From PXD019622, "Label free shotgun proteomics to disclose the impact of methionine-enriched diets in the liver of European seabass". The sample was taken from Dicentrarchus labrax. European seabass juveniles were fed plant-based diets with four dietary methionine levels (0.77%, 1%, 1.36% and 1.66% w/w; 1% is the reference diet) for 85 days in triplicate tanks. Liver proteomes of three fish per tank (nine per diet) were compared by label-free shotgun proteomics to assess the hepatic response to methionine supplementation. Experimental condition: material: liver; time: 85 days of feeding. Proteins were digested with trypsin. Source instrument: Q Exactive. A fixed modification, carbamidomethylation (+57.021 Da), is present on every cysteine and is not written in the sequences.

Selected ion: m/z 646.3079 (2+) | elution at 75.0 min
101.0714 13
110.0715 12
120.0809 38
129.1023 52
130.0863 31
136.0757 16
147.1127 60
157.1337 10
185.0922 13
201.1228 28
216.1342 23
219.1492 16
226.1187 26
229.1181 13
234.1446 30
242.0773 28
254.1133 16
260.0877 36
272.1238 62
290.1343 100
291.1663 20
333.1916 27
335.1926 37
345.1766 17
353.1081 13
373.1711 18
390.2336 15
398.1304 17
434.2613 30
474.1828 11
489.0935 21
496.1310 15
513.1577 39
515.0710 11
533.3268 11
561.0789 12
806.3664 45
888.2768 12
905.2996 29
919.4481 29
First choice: GSDLLSEQEWK (confidence 90%)
PTMs: none
Calculated mass: 1290.6092 Da
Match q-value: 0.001
Source protein: Malonyl-CoA decarboxylase, mitochondrial (mlycd, A0A8P4G8T6)
Protein positions: 358-368
Taxon: Dicentrarchus labrax
Observed mass: 1290.601 Da
Fragment annotation:
101.0714 13 Imm-Q
110.0715 12 ?
120.0809 38 ?
129.1023 52 y1-H2O
130.0863 31 y1-NH3
136.0757 16 ?
147.1127 60 y1
157.1337 10 ?
185.0922 13 ?
201.1228 28 ?
216.1342 23 ?
219.1492 16 ?
226.1187 26 ?
229.1181 13 ?
234.1446 30 ?
242.0773 28 b3-H2O
254.1133 16 ?
260.0877 36 b3
272.1238 62 ?
290.1343 100 ?
291.1663 20 ?
333.1916 27 y2
335.1926 37 ?
345.1766 17 a4
353.1081 13 ?
373.1711 18 b4
390.2336 15 ?
398.1304 17 ?
434.2613 30 ?
474.1828 11 int. SEQE
489.0935 21 ?
496.1310 15 ?
513.1577 39 ?
515.0710 11 ?
533.3268 11 ?
561.0789 12 ?
806.3664 45 y6
888.2768 12 ?
905.2996 29 ?
919.4481 29 y7